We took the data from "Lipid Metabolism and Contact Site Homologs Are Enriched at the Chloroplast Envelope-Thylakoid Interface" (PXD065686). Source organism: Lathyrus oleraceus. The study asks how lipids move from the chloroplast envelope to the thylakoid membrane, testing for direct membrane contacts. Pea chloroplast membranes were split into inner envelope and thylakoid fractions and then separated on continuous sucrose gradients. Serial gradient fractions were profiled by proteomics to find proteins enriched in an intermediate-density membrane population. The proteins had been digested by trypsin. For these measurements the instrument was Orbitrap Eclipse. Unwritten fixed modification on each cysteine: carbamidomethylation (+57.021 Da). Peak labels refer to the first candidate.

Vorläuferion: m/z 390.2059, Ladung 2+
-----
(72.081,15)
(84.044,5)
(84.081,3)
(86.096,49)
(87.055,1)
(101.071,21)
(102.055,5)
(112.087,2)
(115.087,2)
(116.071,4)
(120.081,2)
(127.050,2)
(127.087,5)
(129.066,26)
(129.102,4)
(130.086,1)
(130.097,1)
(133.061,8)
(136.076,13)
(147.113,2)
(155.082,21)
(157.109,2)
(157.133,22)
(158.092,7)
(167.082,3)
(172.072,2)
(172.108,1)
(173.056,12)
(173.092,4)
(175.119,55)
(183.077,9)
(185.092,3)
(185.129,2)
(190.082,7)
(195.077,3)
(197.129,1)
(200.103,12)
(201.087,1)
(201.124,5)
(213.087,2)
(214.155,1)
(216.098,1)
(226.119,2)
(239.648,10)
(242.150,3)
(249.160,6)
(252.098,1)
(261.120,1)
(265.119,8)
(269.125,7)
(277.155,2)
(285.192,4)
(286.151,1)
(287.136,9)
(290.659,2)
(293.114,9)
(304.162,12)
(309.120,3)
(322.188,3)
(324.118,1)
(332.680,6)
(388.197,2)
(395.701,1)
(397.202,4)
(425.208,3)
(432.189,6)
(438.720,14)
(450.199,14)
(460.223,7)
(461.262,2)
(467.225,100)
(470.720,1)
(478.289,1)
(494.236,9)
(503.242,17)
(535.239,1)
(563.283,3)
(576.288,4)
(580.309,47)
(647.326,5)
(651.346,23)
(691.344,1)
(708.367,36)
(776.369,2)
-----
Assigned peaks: 175.119 -> y1 +R; 304.162 -> y2 +E; 467.225 -> y3 +Y; 580.309 -> y4 +I; 290.659 -> y4++; 651.346 -> y5 +A; 708.367 -> y6 +G; 129.066 -> b2 +AG; 200.103 -> b3 +A; 157.109 -> y1-H2O; 158.092 -> y1-NH3; 286.151 -> y2-H2O; 287.136 -> y2-NH3; 450.199 -> y3-NH3; 563.283 -> y4-NH3; 691.344 -> y6-NH3; 101.071 -> a2; 172.108 -> a3; 157.133 -> internal-AI-CO; 185.129 -> internal-AI; 242.150 -> internal-GAI; 249.160 -> internal-IY-CO; 265.119 -> internal-YE-CO; 277.155 -> internal-IY; 293.114 -> internal-YE; 84.044 -> E-H2O immonium; 86.096 -> L/I immonium; 102.055 -> E immonium; 112.087 -> R-NH3 immonium; 136.076 -> Y immonium
Peptide call: AGAIYER 0.99
PTMs: none; Explained intensity: 67%; Cleavages seen: 6 of 6; Measured neutral mass: 778.397 Da